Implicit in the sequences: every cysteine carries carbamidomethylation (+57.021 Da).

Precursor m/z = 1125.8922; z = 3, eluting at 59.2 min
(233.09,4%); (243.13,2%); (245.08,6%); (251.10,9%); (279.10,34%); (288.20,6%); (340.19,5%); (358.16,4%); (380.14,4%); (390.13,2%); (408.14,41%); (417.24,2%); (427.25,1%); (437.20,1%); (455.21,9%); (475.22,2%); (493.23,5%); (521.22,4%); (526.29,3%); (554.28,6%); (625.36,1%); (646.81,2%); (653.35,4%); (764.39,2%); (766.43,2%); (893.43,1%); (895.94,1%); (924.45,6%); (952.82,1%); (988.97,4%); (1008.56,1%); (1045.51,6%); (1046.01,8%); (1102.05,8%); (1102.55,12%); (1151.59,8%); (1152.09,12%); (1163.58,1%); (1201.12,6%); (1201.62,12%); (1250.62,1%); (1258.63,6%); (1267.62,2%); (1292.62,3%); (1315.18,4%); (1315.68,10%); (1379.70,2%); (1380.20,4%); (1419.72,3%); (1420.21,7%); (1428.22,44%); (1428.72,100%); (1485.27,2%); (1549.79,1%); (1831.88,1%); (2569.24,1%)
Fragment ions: 288.20 y2+ +LR, 417.24 y3+ +E, 764.39 y6+ +FAE, 893.43 y7+ +E, 1163.58 y9+ +NR, 1292.62 y10+ +E, 646.81 y10++, 895.94 y15++, 924.45 y16++ +G, 988.97 y17++ +E, 1045.51 y18++ +I, 1102.05 y19++ +I, 1151.59 y20++ +V, 1201.12 y21++ +V, 1258.63 y22++ +D, 1315.18 y23++ +L, 1379.70 y24++ +E, 1428.22 y25++ +P, 279.10 b2+ +YD, 408.14 b3+ +E, 521.22 b4+ +I, 1419.72 y25-NH3++, 390.13 b3-H2O+, 251.10 a2+, 380.14 a3+, 493.23 a4+, 243.13 int. EI, 245.08 int. DE, 340.19 int. EIP, 358.16 int. DEI, 427.25 int. LDVV, 455.21 int. DEIP, 554.28 int. PELDV, 653.35 int. PELDVV, 1046.01 y18++ M+1, 1102.55 y19++ M+1, 1152.09 y20++ M+1, 1201.62 y21++ M+1, 1315.68 y23++ M+1, 1380.20 y24++ M+1, 1420.21 y25-NH3++ M+1, 1428.72 y25++ M+1
Proposed sequence: YDEIPELDVVIIEGGIVNDENREFAEELR (prob. 99%)
Mods: none
Chemical formula: C148H231N37O53
Calculated monoisotopic mass: 3374.6518 Da
Matched intensity: 95%
Bonds covered: 19 of 28
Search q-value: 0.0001
Protein match: F420-non-reducing hydrogenase subunit G (mvhG, Q50782)
Organism: Methanothermobacter thermautotrophicus
Order taken from the database: Y1-D2, G15-D19, N21-R22, F24-E26, L28-R29

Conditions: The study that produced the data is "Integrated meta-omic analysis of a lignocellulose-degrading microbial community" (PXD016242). Conditions of this sample: organism: SEM1b microbial consortium (Ruminiclostridium thermocellum, Coprothermobacter proteolyticus, Methanothermobacter thermautotrophicus and others); material: cells from culture; medium: spruce cellulose medium; time: 13 h. The protease here was trypsin. MS2 spectra: HCD, acquired on Q Exactive.